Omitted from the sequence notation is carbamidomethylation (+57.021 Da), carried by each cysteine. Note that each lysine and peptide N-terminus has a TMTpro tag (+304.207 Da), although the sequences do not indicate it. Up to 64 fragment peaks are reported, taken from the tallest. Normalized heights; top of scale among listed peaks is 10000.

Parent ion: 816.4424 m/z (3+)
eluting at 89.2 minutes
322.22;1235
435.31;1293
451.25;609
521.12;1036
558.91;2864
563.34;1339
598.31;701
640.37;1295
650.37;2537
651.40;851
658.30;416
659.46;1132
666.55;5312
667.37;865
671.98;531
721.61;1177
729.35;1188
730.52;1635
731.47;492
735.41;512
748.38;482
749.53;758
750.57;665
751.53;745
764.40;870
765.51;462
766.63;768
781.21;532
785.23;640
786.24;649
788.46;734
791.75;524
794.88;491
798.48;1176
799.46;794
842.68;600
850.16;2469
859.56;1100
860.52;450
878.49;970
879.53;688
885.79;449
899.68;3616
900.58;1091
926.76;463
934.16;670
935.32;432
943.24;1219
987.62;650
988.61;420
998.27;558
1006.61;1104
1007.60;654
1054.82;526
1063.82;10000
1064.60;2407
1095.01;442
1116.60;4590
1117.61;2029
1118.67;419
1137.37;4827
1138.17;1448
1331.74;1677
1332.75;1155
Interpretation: QLLAEQEPEVQEVSQLFR
Probability: 0.99
Other candidates: none close
Mods: only the fixed ones
Formula: C102[13C]7H176N26[15N]2O35
Calculated monoisotopic mass: 2446.3028 Da
Mass error: +1.0 ppm
Intensity explained: 69%
Bond coverage: 14 of 17
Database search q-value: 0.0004
Protein: Protein RD3 (RD3, Q7Z3Z2)
Species: Homo sapiens
Observed mass: 2446.305 Da
Annotation: 1063.82 is b16++, 666.55 is y11++, 1137.37 is b17++, 1116.60 is b7+, 899.68 is b13++, 558.91 is b7++, 650.37 is y5+, 850.16 is b12++, 1117.61 is b7+ isotope, 1331.74 is y11+, 730.52 is b4+, 563.34 is y4+, 435.31 is y3+, 322.22 is y2+, 943.24 is b14++, 721.61 is b10++, 1332.75 is y11+ isotope, 659.46 is b3+, 1006.61 is y8+, 859.56 is b5+ or y14++, 878.49 is y7+, 651.40 is y5+ isotope, 749.53 is y6+, 879.53 is y7+ isotope, 934.16 is b14-H2O++, 1007.60 is y8+ isotope, 987.62 is b6+, 671.98 is b9++, 794.88 is y13++

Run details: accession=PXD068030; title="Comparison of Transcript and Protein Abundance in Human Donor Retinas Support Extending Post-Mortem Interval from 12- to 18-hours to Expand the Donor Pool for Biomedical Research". This one is from Homo sapiens. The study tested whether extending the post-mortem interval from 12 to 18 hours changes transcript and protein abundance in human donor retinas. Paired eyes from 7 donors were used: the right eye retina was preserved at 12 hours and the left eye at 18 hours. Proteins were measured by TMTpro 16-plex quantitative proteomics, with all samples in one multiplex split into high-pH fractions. The sample: material: retina (macular punch inferior to fovea); mixed in multiplex: post-mortem interval 12 h and 18 h, 7 donors; fraction: high pH fraction 22% acetonitrile. enzyme=trypsin. Instrument = Orbitrap Eclipse; fragmentation = CID. Low-resolution MS/MS; allow 0.5 m/z on fragment masses.